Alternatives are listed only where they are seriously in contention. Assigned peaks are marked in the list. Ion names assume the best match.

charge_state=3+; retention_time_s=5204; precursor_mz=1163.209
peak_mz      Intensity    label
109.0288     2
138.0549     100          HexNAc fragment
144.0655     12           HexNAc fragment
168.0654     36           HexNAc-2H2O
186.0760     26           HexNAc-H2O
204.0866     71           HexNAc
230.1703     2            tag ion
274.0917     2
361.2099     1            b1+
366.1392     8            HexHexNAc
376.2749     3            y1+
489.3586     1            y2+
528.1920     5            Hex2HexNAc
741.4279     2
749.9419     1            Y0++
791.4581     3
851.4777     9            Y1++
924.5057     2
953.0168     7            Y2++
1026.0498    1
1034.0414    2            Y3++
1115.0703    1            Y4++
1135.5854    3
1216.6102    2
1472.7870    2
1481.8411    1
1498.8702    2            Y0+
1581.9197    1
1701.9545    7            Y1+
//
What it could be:
1. [TMT6plex]-MFNTSSLLK[TMT6plex] carrying about 1988 Da of N-glycan of unsettled composition, taking the precursor as the M+1 isotope peak, 0.90
Measured neutral mass: 3486.605 Da

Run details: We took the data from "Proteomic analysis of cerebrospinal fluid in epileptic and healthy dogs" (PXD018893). Sample from Canis lupus familiaris. The protease here was trypsin. Data were collected on Q Exactive Plus.